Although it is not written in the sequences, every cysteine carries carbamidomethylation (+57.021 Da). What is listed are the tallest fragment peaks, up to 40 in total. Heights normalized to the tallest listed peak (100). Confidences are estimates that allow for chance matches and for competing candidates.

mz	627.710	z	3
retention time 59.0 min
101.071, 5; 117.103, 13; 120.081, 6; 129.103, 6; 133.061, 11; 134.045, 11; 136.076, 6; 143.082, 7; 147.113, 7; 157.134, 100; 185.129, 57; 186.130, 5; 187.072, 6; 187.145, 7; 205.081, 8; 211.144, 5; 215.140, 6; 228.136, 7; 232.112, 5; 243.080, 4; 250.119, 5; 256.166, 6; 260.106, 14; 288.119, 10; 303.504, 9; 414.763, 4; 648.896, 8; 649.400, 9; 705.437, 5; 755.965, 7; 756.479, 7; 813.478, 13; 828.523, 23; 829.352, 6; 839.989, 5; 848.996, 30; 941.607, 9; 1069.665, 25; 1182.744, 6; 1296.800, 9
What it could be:
1. ALADTINLGALPLKLTEK, very strong, 99%
Elemental formula: C85H149N21O26; Share of listed intensity explained: 75%; Backbone bonds with an ion: 10 of 17; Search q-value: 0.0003; Observed mass: 1880.108 Da; Stretches of unproven order: A1-L2, G9-A10, P12-E17
Peak assignments:
mz,ion
129.103,y1-H2O
147.113,y1
157.134,a2
185.129,b2
187.072,internal-AD
187.145,internal-TI-CO
211.144,internal-LP
215.140,internal-TI
228.136,internal-IN
256.166,b3
288.119,internal-ADT
414.763,y7++
648.896,y12++
649.400,y12++ isotope
705.437,y13++
755.965,y14++
813.478,y15++
828.523,y7
839.989,y16-H2O++
848.996,y16++
941.607,y8
1069.665,y10
1182.744,y11
1296.800,y12

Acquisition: Source species: Cohnella sp. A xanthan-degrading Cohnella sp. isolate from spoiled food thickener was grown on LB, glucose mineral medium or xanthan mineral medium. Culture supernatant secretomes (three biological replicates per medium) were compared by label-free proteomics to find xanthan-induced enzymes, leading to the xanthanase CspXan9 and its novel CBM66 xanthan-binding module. Recorded for this sample: strain: 56 VKM B-36720; genome: JAZDQE000000000; material: culture supernatant (secretome); extract: in-gel tryptic digest. Digested with trypsin. Instrument = Q Exactive HF; fragmentation = HCD.